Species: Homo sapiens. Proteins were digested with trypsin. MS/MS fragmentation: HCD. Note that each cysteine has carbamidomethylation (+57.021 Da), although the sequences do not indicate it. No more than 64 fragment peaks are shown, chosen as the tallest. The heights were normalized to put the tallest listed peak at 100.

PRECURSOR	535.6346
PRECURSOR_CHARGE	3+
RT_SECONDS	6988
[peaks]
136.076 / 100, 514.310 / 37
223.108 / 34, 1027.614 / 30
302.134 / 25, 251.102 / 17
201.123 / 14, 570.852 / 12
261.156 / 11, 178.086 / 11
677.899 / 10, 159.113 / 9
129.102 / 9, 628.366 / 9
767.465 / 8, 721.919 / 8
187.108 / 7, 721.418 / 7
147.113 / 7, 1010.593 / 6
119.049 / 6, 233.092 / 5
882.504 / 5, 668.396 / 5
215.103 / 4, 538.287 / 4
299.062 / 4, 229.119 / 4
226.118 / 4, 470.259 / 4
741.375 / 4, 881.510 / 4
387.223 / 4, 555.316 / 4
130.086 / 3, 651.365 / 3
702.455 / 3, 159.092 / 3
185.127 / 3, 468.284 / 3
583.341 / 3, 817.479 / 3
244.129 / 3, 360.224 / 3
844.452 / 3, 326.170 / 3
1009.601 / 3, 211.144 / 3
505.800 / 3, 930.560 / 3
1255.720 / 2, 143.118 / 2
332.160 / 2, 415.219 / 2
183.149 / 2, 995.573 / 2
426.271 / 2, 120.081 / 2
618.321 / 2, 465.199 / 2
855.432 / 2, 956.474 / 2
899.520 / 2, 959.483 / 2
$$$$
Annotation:
F immonium	120.081
y1-17	130.086
Y immonium	136.076
y1	147.113
a2	223.108
b2-18	233.092
b2	251.102
b3-18	332.160
y4-17	426.271
b4	465.199
y9-17(2+)	505.800
y9(2+)	514.310
y10(2+)	570.852
y11(2+)	628.366
y12(2+)	677.899
y13(2+)	721.418
y13(2+) isotope	721.919
y7	817.479
y9-17	1010.593
y9	1027.614
y11	1255.720
Putative peptide: YSVDLLPFVQKAPK
Certainty: 0.50
Close rivals: YSVDLPLFVQKAPK (0.40)
The order of two neighbouring residues is in doubt.
Neutral mass: 1603.882 Da